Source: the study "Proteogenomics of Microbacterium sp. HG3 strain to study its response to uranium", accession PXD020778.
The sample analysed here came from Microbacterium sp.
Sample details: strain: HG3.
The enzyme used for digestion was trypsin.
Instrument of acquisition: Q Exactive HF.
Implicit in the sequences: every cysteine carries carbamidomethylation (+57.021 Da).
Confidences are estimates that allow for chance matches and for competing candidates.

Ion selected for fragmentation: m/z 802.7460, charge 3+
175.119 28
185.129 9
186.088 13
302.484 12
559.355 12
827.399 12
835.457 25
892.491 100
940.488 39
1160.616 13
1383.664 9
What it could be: {"NADALRDAISTADSIGFELSALR": "high"}
Modifications: none
Formula: C102H168N30O37
Precursor mass error: -1.0 ppm
Matched intensity: 91%
Bonds covered: 7 of 22
Order not fixed by the main ion series: N1-A2, D3-A8, S10-I15, F17-E18, L19-L22
Peak assignments: y1 (175.119), internal AL (185.129), b2 (186.088), y5 (559.355), b8 (827.399), y7 (835.457), y8 (892.491), b9 (940.488), b14-H2O (1383.664)